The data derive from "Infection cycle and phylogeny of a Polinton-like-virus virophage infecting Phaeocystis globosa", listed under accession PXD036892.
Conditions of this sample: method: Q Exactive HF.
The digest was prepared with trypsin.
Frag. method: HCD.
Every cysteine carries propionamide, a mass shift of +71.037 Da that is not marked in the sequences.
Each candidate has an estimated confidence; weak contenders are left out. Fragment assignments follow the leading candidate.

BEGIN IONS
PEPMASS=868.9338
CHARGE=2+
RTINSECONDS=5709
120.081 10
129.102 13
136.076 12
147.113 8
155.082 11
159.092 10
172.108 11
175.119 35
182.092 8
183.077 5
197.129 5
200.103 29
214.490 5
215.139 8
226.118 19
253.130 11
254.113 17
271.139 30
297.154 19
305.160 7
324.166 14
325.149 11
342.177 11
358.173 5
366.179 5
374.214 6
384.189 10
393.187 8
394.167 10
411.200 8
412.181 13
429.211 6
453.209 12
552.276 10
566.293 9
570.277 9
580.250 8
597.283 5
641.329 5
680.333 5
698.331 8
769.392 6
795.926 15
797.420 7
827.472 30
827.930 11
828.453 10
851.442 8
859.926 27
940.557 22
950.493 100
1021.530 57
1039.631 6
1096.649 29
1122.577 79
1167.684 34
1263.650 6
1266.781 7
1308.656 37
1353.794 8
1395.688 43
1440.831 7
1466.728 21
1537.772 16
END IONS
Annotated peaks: 175.12 (y1 +R) | 453.21 (y3 +YD) | 566.29 (y4 +L) | 950.49 (y8) | 1021.53 (y9 +A) | 1122.58 (y10 +T) | 1308.66 (y11 +W) | 1395.69 (y12 +S) | 1466.73 (y13 +A) | 1537.77 (y14 +A) | 769.39 (y14 2+) | 200.10 (b2 +QA) | 271.14 (b3 +A) | 342.18 (b4 +A) | 429.21 (b5 +S) | 182.09 (b2-H2O) | 183.08 (b2-NH3) | 253.13 (b3-H2O) | 254.11 (b3-NH3) | 324.17 (b4-H2O) | 325.15 (b4-NH3) | 411.20 (b5-H2O) | 412.18 (b5-NH3) | 597.28 (b6-H2O) | 698.33 (b7-H2O) | 172.11 (a2) | 859.93 (prec-H2O 2+) | 136.08 (immonium Y) | 159.09 (immonium W)
Peptide call: QAAASWTAPTSVLYDR
Estimated confidence: 99%
Mods: none
Molecular formula: C77H117N21O25
Precursor mass error: +0.1 ppm
Bond coverage: 10 of 15
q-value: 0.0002
Residues the ladder does not order: Q1-A2, P9-V12, Y14-D15